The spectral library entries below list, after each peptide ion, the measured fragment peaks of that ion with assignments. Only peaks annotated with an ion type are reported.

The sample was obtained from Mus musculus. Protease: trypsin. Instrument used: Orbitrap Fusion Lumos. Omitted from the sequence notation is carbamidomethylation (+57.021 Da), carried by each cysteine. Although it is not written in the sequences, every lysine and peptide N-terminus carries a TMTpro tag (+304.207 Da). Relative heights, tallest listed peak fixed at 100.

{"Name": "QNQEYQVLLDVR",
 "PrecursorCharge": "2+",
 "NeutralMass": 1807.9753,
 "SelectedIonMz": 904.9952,
 "data": {"136.075": [32, "Imm-Y"], "158.092": [34, "y1-NH3"], "175.118": [100, "y1"], "257.160": [34, "y2-NH3"], "305.214": [80, "tag ion"], "372.151": [21, "int. NQE"], "389.214": [12, "y3"], "391.196": [10, "int. YQV"], "405.278": [14, "a1"], "433.272": [34, "b1"], "502.295": [14, "y4"], "547.315": [23, "b2"], "615.379": [10, "y5"], "675.374": [19, "b3"], "787.389": [14, "b4-NH3"], "804.416": [59, "b4"], "967.478": [30, "b5"], "1005.573": [34, "y8"], "1067.547": [12, "a6"], "1095.536": [22, "b6"], "1194.605": [10, "b7"]}}
Est. probability: 99%

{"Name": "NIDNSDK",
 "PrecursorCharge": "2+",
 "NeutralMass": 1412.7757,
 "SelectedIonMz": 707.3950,
 "data": {"305.214": [66, "tag ion"], "391.262": [20, "a1"], "419.257": [100, "b1"], "451.319": [80, "y1"], "504.346": [20, "a2"], "532.341": [16, "b2"], "548.338": [4, "y2-H2O"], "566.346": [15, "y2"], "647.367": [64, "b3"], "653.378": [23, "y3"], "733.418": [6, "a4"], "750.395": [5, "y4-NH3"], "761.410": [20, "b4"], "767.421": [31, "y4"], "820.447": [4, "a5"], "848.442": [9, "b5"], "882.446": [19, "y5"], "963.468": [32, "b6"], "995.529": [12, "y6"]}}
Est. probability: 99%